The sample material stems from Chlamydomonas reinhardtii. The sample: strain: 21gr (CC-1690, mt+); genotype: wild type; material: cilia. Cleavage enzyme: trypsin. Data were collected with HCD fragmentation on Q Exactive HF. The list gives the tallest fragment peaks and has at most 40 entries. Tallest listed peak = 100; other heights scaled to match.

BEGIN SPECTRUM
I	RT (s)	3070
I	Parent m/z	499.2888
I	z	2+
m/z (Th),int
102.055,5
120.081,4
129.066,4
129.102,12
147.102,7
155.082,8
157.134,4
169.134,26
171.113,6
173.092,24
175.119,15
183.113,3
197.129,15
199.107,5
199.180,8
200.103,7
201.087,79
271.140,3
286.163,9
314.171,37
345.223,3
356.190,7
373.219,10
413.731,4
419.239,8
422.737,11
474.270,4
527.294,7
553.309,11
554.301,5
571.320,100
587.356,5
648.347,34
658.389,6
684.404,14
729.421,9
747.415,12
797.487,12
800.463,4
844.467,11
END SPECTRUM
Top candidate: AELLPTPTR (99%)
Chemical formula: C44H76N12O14
Organism: Chlamydomonas reinhardtii
Order taken from the database: A1-E2, P7-T8
Explained peaks:
m/z 102.055: imm E
m/z 171.113: PT-CO internal
m/z 173.092: a2
m/z 175.119: y1
m/z 199.107: PT internal
m/z 201.087: b2
m/z 286.163: y5++
m/z 314.171: b3
m/z 356.190: y3-NH3
m/z 373.219: y3
m/z 474.270: y4
m/z 553.309: y5-H2O
m/z 571.320: y5
m/z 684.404: y6
m/z 797.487: y7